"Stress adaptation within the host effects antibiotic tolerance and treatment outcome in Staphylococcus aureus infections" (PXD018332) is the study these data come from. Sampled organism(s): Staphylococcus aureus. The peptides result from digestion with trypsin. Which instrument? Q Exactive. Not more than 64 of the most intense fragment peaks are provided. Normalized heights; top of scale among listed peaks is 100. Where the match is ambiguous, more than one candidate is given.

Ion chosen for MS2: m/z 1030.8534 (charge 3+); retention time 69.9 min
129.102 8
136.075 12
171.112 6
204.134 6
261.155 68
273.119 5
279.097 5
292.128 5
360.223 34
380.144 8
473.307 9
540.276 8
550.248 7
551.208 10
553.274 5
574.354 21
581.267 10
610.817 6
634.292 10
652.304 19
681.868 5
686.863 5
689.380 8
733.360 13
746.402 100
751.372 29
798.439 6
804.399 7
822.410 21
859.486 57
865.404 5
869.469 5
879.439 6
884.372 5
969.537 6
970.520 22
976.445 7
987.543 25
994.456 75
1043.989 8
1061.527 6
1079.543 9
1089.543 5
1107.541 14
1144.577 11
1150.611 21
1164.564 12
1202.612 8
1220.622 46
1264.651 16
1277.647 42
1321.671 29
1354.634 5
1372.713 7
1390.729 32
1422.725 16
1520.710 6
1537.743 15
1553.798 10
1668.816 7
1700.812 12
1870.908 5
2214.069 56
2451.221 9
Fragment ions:
mz,ion
746.40,y8
994.46,b10
261.16,y3
859.49,y9
1220.62,b12
1277.65,b13
360.22,y4
1390.73,b14
751.37,b7
1321.67,y13
987.54,y10
970.52,y10-NH3
1150.61,y11
574.35,y6
822.41,b8
652.30,b6
1422.73,y14
1264.65,y12
1537.74,y15
1107.54,b11
733.36,b7-H2O
1164.56,b22-NH3 2+
136.08,immonium Y
1700.81,y16
634.29,b6-H2O
1553.80,b15
581.27,b5
473.31,y5
1079.54,a11
1202.61,b12-H2O
1043.99,b20-NH3 2+
689.38,y7
380.14,YDT internal
129.10,y1-H2O
976.45,b10-H2O
1372.71,b14-H2O
1668.82,b16
804.40,b8-H2O
610.82,b12 2+
969.54,y10-H2O
204.13,y2
1520.71,y15-NH3
171.11,AV internal
292.13,YQ internal
279.10,YD internal
553.27,a5
686.86,b14-H2O 2+
273.12,TGN internal
1870.91,y18
Peptide call: ETVNHAVAGDIIGLYDTGNYQIGDTLVGGK (confident, 99%)
Mods: none
Elemental formula: C135H212N36O47
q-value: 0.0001
Protein match: Peptide chain release factor 3 (prfC, Q99V72)
Position in protein: 348-377
Stretches of unproven order: E1-H5, G9-D10, G29-K30